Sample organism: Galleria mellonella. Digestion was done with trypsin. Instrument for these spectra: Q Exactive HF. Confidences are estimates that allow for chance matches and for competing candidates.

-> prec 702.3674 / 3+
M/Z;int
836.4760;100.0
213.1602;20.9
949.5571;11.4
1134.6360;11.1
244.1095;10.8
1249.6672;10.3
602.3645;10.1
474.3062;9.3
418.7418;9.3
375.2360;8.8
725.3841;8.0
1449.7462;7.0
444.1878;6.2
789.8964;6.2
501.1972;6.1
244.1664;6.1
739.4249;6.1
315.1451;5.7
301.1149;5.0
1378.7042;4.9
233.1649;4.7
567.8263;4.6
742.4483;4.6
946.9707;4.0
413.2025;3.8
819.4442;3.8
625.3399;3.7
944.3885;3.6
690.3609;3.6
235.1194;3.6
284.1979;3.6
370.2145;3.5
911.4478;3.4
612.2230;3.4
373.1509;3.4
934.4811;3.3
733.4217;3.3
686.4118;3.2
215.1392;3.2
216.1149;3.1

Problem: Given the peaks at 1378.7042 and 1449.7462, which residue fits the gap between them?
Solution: Observed 71.0420, residue mass 71.0371, matched to alanine (A).

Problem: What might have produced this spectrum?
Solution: IVAGWEAEDGQIPHQVSLR, probability 0.99

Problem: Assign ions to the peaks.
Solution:
- 375.2360: y3
- 474.3062: y4
- 602.3645: y5
- 739.4249: y6
- 370.2145: y6++
- 836.4760: y7
- 418.7418: y7++
- 949.5571: y8
- 1134.6360: y10
- 567.8263: y10++
- 1249.6672: y11
- 625.3399: y11++
- 1378.7042: y12
- 1449.7462: y13
- 725.3841: y13++
- 789.8964: y14++
- 911.4478: y16++
- 946.9707: y17++
- 213.1602: b2
- 284.1979: b3
- 819.4442: y7-NH3
- 216.1149: internal GW-CO
- 235.1194: internal PH
- 244.1095: internal GW
- 301.1149: internal DGQ
- 315.1451: internal AGW
- 373.1509: internal GWE
- 444.1878: internal AGWE

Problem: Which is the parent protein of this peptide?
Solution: Trypsin 3A1-like (LOC113514900, A0A6J1WK98), residues 43 to 61 (not unique: other genes encoding it, 1).

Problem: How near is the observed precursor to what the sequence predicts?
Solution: Error +4.8 ppm vs. calculated m/z 702.3640.